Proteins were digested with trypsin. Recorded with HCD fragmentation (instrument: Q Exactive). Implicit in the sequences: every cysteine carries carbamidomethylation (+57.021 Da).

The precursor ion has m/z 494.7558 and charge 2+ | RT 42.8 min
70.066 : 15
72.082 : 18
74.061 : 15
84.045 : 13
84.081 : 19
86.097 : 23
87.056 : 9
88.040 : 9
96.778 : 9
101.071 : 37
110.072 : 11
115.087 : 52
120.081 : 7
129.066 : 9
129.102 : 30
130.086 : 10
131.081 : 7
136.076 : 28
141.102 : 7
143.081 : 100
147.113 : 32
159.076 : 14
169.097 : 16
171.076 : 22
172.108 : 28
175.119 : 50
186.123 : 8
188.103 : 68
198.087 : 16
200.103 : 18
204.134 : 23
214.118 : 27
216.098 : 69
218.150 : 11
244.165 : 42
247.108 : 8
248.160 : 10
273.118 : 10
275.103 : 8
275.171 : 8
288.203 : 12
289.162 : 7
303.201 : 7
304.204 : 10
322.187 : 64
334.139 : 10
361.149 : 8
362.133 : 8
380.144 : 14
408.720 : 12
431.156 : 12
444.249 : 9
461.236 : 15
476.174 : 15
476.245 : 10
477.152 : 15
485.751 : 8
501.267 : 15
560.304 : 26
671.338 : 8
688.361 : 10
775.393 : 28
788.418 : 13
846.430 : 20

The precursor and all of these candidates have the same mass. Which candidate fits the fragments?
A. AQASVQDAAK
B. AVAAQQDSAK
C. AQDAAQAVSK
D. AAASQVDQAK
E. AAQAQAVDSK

D, sequence AAASQVDQAK. A count of matched b and y ions gives 3 for A, 2 for B, 2 for C, 9 for D and 3 for E.

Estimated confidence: near certain, 99%
Explained peaks:
- b2, 143.081
- a2, 115.087
- imm(Q), 101.071
- y1, 147.113
- y1-H2O, 129.102
- y7, 775.393
- b3, 214.118
- y5, 560.304
- y8, 846.430
- imm(K-NH3), 84.081
- imm(V), 72.082
- y4, 461.236
- imm(Q-NH3), 84.045
- y2, 218.150
- y1-NH3, 130.086
- y6, 688.361
- imm(D), 88.040
- precursor-H2O++, 485.751
- y6-NH3, 671.338
- a3, 186.123